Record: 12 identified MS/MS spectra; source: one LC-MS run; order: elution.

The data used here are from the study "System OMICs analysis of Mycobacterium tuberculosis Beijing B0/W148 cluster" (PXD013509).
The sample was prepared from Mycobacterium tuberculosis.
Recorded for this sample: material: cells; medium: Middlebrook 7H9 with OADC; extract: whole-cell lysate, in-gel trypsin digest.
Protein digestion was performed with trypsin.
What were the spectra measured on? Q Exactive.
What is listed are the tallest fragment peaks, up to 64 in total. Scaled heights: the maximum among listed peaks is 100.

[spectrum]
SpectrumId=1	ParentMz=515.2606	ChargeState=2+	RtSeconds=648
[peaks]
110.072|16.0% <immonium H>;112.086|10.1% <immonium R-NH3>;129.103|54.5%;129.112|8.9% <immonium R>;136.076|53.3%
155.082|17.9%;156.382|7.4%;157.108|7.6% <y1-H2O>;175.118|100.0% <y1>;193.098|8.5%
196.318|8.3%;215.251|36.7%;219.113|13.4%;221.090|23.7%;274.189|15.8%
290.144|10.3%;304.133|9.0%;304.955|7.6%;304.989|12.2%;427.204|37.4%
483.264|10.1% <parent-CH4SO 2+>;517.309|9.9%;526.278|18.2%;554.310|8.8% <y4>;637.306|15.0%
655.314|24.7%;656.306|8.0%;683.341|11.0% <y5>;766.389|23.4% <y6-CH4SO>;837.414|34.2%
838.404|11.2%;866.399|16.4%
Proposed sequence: KAM(+15.99)EELHR
Estimated probability: 90%
Monoisotopic mass: 1028.5073 Da; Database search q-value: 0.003; Protein match: Ribosome-recycling factor (frr, P9WGY1); Order not shown by the fragments: K1-M3, E5-H7

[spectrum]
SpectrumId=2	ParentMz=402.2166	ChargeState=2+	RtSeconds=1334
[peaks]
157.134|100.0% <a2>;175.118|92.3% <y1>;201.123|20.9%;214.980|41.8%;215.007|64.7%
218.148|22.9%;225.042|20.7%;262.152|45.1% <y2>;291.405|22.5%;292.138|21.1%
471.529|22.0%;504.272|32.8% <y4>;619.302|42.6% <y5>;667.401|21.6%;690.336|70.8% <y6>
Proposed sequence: IADLESR
Estimated probability: 99%
Monoisotopic mass: 802.4185 Da; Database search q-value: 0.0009; Protein match: Large ribosomal subunit protein uL10 (rplJ, P9WHE7); Order not shown by the fragments: L4-E5

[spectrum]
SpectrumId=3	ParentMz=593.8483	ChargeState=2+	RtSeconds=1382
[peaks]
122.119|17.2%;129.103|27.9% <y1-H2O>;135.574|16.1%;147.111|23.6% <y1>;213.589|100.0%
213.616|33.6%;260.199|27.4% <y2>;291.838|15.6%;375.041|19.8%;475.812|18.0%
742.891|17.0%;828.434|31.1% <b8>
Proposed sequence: RGGTNLTQVLK
Estimated probability: 90%
Monoisotopic mass: 1185.6830 Da; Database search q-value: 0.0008; Protein match: Integration host factor (mihF, P71658); Order not shown by the fragments: R1-Q8

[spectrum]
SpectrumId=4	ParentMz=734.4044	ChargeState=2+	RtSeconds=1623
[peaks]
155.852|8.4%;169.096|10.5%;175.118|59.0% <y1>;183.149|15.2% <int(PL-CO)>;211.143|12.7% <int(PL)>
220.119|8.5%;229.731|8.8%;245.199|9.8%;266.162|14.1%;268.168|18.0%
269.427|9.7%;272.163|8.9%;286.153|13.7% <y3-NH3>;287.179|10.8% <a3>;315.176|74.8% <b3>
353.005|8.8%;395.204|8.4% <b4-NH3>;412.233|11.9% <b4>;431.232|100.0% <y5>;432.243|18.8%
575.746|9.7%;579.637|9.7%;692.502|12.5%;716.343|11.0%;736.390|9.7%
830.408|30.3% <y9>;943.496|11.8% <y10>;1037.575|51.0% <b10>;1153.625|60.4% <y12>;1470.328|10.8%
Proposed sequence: TGRPLIGINDGAGAR
Estimated probability: 90%
Monoisotopic mass: 1466.7954 Da; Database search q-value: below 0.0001; Protein match: Biotin-dependent acetyl-/propionyl-coenzyme A carboxylase beta5 subunit (accD5, P9WQH7); Order not shown by the fragments: T1-R3, G7-D10, G11-A14

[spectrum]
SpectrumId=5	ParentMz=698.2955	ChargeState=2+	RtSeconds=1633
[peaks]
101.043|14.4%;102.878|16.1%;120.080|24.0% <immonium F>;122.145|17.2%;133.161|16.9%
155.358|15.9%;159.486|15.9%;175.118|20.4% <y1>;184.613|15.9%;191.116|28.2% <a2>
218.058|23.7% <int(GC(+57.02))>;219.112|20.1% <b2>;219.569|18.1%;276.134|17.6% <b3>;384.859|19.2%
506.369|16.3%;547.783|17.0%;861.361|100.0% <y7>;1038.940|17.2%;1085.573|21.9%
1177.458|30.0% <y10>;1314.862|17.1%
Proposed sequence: AFGC(+57.02)VPTDEEDR
Estimated probability: 90%
Monoisotopic mass: 1394.5772 Da; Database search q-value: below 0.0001; Protein match: Mannose-1-phosphate guanylyltransferase (manB, L7N6A5); Order not shown by the fragments: A1-F2, C4-V5, P6-D11

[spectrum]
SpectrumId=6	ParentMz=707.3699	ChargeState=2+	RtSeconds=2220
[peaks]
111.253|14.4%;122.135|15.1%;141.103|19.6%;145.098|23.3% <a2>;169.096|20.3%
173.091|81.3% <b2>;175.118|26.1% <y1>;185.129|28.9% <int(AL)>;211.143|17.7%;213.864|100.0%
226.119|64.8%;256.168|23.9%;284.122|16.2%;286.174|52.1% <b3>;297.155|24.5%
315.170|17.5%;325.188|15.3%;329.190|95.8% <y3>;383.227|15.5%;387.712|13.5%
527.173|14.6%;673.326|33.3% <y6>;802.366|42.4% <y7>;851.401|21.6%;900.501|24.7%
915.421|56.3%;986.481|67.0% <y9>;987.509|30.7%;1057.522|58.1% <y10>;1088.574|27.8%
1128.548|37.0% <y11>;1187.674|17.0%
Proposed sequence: TALAAALETQDGPR
Estimated probability: 99%
Monoisotopic mass: 1412.7260 Da; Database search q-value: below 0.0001; Protein match: Phenolphthiocerol/phthiocerol polyketide synthase subunit E (ppsE, P9WQE1); Order not shown by the fragments: T1-A2, A6-L7, T9-D11, G12-P13

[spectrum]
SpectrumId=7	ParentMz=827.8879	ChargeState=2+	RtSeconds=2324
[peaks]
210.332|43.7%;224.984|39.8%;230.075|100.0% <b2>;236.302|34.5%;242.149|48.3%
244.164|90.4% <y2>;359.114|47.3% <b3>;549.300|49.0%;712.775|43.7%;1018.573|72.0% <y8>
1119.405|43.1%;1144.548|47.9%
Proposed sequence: NDEYDNEVYRLPK
Estimated probability: 90%
Monoisotopic mass: 1653.7635 Da; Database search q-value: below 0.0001; Protein match: Adenosylhomocysteinase (ahcY, P9WGV3); Order not shown by the fragments: N1-D2, Y4-D5, N6-L11, P12-K13

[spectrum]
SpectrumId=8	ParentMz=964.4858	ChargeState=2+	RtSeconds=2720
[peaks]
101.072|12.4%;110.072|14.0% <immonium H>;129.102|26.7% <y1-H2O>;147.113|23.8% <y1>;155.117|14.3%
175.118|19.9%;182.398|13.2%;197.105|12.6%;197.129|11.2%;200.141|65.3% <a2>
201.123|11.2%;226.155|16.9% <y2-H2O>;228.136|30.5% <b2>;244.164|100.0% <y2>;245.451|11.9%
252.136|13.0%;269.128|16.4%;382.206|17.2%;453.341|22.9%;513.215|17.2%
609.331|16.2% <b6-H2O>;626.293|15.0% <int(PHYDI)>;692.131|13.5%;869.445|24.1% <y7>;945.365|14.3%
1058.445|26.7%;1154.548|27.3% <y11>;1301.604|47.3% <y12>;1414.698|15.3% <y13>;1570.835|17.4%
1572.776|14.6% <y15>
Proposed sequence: NIQGTIFGGGNPHYDIPK
Estimated probability: 90%
Monoisotopic mass: 1926.9588 Da; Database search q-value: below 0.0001; Protein match: Alcohol dehydrogenase B (adhB, P9WQC7); Order not shown by the fragments: N1-I2, G4-T5, G8-N11, P12-I16

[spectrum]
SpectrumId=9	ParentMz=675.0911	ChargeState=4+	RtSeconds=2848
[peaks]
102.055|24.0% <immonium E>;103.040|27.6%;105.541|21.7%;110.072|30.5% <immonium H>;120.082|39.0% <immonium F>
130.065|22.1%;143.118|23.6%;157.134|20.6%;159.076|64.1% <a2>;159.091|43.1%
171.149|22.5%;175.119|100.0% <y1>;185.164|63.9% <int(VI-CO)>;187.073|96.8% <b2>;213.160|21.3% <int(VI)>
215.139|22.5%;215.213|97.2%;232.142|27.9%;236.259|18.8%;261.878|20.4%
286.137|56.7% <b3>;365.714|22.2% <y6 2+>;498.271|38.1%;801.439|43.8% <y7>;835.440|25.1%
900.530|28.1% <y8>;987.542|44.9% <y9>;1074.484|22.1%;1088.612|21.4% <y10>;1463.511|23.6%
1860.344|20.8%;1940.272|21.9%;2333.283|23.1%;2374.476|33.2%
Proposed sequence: GEVIASTFDRPPSDHTSVAELAIER
Estimated probability: 90%
Monoisotopic mass: 2696.3406 Da; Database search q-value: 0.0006; Protein match: Transcription termination factor Rho (rho, P9WHF3); Order not shown by the fragments: G1-E2, I4-H15, E20-E24

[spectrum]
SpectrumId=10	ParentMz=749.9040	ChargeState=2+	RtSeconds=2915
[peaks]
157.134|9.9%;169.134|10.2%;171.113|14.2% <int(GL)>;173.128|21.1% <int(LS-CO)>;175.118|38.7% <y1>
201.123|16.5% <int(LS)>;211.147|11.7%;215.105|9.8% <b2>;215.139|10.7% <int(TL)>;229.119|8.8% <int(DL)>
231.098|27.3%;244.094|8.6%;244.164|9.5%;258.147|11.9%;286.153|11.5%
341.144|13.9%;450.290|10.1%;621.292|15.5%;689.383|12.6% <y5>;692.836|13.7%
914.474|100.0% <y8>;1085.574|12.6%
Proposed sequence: VDLSGLPAGHYTLR
Estimated probability: 90%
Monoisotopic mass: 1497.7940 Da; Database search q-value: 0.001; Order not shown by the fragments: V1-D2, L3-L6, P7-G9, H10-L13

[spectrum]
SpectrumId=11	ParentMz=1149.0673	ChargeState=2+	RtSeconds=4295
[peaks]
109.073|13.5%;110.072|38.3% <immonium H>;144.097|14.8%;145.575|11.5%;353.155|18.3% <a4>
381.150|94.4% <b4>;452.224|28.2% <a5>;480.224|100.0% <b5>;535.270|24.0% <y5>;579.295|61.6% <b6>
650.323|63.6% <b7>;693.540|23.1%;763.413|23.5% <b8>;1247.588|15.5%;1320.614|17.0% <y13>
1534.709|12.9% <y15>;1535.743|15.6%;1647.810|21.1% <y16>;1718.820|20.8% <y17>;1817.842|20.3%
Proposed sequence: DGAHVVAIDVESAAENLAETASK
Estimated probability: 90%
Monoisotopic mass: 2296.1183 Da; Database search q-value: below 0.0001; Protein match: 3-oxoacyl-[acyl-carrier-protein] reductase [NADH] (fabG4, I6Y778); Order not shown by the fragments: D1-H4, D9-V10, E11-A18, E19-K23

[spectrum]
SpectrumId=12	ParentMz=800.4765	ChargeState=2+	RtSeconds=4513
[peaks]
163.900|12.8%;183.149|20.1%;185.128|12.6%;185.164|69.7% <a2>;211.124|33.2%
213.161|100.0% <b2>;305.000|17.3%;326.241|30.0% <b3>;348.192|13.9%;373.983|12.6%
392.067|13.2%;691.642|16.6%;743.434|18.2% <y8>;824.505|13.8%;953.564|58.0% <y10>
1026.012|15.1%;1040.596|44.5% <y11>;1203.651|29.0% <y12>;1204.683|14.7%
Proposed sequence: IVIAYSPLAQGLLGGK
Estimated probability: 90%
Monoisotopic mass: 1598.9396 Da; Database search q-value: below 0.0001; Protein match: Uncharacterized oxidoreductase Rv2298 (Rv2298, P9WQA7); Order not shown by the fragments: I1-V2, P7-L8, A9-K16